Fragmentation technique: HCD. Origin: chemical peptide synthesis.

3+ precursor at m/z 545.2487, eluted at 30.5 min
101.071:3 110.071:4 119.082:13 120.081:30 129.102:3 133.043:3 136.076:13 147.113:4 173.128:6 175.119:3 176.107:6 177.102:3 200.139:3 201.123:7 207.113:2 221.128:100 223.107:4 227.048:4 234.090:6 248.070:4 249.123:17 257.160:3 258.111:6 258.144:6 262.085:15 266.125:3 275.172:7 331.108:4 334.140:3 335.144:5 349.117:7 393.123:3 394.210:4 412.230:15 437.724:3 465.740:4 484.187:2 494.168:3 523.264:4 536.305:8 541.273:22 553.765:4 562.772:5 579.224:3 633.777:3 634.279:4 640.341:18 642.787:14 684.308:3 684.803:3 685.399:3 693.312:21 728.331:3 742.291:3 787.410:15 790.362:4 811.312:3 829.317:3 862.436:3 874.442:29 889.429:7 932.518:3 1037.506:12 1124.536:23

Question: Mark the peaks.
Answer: 147.113 (y1) | 275.172 (y2) | 412.230 (y3) | 541.273 (y4) | 640.341 (y5) | 787.410 (y6) | 394.210 (y6²⁺) | 874.442 (y7) | 437.724 (y7²⁺) | 1037.506 (y8) | 1124.536 (y9) | 562.772 (y9²⁺) | 642.787 (y10²⁺) | 693.312 (y11²⁺) | 249.123 (b2) | 129.102 (y1-H2O) | 257.160 (y2-H2O) | 258.144 (y2-NH3) | 523.264 (y4-H2O) | 553.765 (y9-H2O²⁺) | 633.777 (y10-H2O²⁺) | 634.279 (y10-NH3²⁺) | 684.308 (y11-H2O²⁺) | 684.803 (y11-NH3²⁺) | 579.224 (b5-H2O) | 742.291 (b6-H2O) | 829.317 (b7-H2O) | 221.128 (a2) | 234.090 (TC(+57.02)-CO internal) | 248.070 (C(+57.02)S internal) | 262.085 (TC(+57.02) internal) | 266.125 (HQ internal) | 331.108 (TC(+57.02)S-H2O internal) | 349.117 (TC(+57.02)S internal) | 101.071 (imm. Q) | 110.071 (imm. H) | 120.081 (imm. F) | 133.043 (imm. C(cam)) | 136.076 (imm. Y)

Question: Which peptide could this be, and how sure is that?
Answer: TFTC(+57.02)SYSFVEHQK
Conf.: confident, 99%
Runners-up: none found

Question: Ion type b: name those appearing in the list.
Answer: b2.

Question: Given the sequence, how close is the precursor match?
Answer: Compared with the calculated m/z (545.2487), the error amounts to 0.0 ppm.